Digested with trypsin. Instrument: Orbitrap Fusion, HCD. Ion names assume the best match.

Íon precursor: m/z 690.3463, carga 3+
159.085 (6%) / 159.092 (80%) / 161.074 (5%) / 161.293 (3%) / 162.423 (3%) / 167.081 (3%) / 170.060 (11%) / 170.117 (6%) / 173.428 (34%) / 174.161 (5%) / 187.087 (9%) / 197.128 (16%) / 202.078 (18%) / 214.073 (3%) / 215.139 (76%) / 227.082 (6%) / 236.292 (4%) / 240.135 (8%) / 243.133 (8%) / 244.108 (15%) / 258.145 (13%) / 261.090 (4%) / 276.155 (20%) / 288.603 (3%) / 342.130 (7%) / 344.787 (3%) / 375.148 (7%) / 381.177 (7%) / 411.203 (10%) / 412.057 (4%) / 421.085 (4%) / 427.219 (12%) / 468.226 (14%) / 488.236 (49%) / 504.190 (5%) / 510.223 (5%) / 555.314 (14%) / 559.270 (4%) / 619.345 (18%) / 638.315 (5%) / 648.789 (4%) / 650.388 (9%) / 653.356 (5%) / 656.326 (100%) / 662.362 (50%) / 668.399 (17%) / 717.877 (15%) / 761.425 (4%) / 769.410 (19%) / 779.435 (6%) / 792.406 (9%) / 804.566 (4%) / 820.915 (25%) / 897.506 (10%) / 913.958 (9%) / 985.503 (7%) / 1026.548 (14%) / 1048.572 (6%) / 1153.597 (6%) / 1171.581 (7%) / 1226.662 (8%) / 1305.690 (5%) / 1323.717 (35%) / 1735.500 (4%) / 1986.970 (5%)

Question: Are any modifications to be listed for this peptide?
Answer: No, there is none to report.

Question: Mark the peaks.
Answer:
m/z 276.155: y2+
m/z 488.236: y4+
m/z 559.270: y5+
m/z 656.326: y6+
m/z 769.410: y7+
m/z 897.506: y8+
m/z 1026.548: y9+
m/z 1226.662: y11+
m/z 1323.717: y12+
m/z 662.362: y12++
m/z 792.406: y14++
m/z 820.915: y15++
m/z 913.958: y16++
m/z 243.133: b2+
m/z 258.145: y2-H2O+
m/z 638.315: y6-H2O+
m/z 653.356: y12-H2O++
m/z 717.877: y13-H2O++
m/z 411.203: b3-H2O+
m/z 468.226: b4-H2O+
m/z 215.139: a2+
m/z 244.108: internal-WG
m/z 261.090: internal-ME
m/z 342.130: internal-PDE
m/z 375.148: internal-WGM
m/z 381.177: internal-PAPD
m/z 427.219: internal-EPSL
m/z 504.190: internal-WGME
m/z 510.223: internal-PAPDE
m/z 555.314: internal-PSLEK
m/z 668.399: internal-PSLEKI
m/z 159.092: imm W

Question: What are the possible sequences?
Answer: EIWGMEPSLEKIPAPDEK (99%)

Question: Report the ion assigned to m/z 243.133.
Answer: That's b2+ at m/z 243.133, in other words the first 2 residues (EI), charge 1+.

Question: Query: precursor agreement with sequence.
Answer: Error -0.8 ppm vs. calculated m/z 690.3468.